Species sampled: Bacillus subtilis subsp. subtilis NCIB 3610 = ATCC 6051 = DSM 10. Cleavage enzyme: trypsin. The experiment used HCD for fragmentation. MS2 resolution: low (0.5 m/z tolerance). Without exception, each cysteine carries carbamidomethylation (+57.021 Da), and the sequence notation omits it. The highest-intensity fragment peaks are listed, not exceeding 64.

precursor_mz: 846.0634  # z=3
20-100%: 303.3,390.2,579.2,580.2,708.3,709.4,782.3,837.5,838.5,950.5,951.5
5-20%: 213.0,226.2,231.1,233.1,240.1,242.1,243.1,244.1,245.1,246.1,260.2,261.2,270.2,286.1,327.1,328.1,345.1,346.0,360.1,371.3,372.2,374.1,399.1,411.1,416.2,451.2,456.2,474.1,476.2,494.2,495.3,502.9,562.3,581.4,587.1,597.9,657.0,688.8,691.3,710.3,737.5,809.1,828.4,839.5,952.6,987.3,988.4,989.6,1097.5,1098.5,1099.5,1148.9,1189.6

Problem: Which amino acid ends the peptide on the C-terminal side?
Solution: Lysine, symbol K.

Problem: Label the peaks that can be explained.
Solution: y2 +LK at 260.2; y3 +R at 416.2; y4 +Y at 579.2; y5 +E at 708.3; y6 +E at 837.5; y7 +L at 950.5; y8 +F at 1097.5; b2 +IK at 242.1; b3 +E at 371.3; y4-17 at 562.3; y5-17 at 691.3; y6 13C at 838.5

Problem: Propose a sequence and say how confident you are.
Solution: IKENTEDDSYDEFLEEYRLK
Certainty: very high
Other candidates: none

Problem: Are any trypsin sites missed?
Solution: The count is 2, after K2 and R18.

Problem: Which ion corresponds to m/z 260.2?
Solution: That peak, m/z 260.2, is y2: the last 2 residues (LK), charge 1+.

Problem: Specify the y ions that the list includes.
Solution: y2, y3, y4, y5, y6, y7 and y8.

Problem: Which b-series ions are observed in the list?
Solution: b2 and b3.